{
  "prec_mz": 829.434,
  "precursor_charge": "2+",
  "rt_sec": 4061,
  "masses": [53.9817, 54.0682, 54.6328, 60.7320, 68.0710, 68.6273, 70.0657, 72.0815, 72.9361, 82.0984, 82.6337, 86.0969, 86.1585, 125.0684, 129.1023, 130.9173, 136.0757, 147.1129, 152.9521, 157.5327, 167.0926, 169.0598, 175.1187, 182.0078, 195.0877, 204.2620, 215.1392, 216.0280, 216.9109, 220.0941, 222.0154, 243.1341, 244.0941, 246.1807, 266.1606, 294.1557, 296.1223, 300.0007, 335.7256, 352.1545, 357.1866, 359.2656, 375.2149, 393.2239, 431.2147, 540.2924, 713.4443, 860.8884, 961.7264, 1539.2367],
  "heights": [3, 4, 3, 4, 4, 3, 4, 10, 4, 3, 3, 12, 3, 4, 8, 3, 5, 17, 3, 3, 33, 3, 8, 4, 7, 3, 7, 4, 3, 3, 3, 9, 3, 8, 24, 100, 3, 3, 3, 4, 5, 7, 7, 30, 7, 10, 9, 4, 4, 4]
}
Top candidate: unidentified

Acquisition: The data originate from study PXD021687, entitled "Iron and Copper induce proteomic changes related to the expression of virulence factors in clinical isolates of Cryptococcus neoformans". Origin (species): Cryptococcus neoformans VNI. The digest was prepared with trypsin. Mass spectrometer: Q Exactive HF.